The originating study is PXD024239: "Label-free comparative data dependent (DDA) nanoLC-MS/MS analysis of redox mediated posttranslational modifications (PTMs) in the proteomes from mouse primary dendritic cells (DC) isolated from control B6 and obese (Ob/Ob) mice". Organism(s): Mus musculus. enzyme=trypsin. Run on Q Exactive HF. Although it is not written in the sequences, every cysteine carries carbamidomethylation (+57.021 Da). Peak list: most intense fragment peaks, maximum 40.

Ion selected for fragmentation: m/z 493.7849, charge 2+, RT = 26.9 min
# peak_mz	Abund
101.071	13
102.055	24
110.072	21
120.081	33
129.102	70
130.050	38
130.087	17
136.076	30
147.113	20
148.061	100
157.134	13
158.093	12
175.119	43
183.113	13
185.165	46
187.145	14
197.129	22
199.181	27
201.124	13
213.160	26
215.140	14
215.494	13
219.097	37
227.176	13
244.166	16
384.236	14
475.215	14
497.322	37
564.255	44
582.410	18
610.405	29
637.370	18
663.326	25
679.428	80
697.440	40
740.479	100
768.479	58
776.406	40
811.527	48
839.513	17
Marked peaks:
imm. Q	101.071
imm. E	102.055
y1-H2O	130.050
y1	148.061
y2	219.097
b3	384.236
b4	497.322
a5	582.410
b5	610.405
b6-H2O	679.428
b6	697.440
a7	740.479
b7	768.479
b8	839.513
Suggested sequence: RQVLLSAAE (99%)
PTMs: none | Theoretical neutral mass: 985.5556 Da | Mass error: -0.4 ppm | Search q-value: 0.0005 | Order taken from the database: R1-V3